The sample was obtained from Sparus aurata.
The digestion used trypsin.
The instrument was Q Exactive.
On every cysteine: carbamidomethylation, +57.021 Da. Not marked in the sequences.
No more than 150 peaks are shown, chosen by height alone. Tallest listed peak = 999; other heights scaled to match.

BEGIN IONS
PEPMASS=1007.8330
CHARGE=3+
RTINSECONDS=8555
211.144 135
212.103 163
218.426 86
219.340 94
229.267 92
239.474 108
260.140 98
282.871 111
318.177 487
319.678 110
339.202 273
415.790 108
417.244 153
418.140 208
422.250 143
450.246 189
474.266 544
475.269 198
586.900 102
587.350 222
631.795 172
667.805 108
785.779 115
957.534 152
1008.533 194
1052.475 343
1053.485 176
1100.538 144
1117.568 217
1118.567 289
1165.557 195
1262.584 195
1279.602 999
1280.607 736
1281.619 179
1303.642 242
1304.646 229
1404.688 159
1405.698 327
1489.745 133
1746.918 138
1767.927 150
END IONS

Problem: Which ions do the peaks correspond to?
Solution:
318.177,y3 +NGK
417.244,y4 +V
474.266,y5 +G
587.350,y6 +L
957.534,y9 +EQL
1117.568,y10 +C
1303.642,y11 +W
1404.688,y12 +T
450.246,b5
1052.475,b10
1165.557,b11 +L
1279.602,b12 +N
1489.745,b14 +PL
1100.538,y10-NH3
1262.584,b12-NH3
631.795,b12-NH3^2
422.250,a5
211.144,int. PL
212.103,int. NP
339.202,int. PLQ
418.140,int. CEQ
475.269,y5 isotope
1053.485,b10 isotope
1118.567,y10 isotope
1280.607,b12 isotope
1281.619,b12 2nd isotope
1304.646,y11 isotope

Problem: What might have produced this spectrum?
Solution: AAIGHPFDENLNPLQTWCEQLLGVNGK
Reliability: secure, 99%
Other possibilities: nothing close

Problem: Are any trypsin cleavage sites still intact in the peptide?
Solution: Missed cleavages: none.

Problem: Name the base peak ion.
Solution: Peak m/z 1279.602 -> b12: the first 12 residues (AAIGHPFDENLN), charge 1+.

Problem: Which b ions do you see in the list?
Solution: b5, b10, b11, b12 and b14.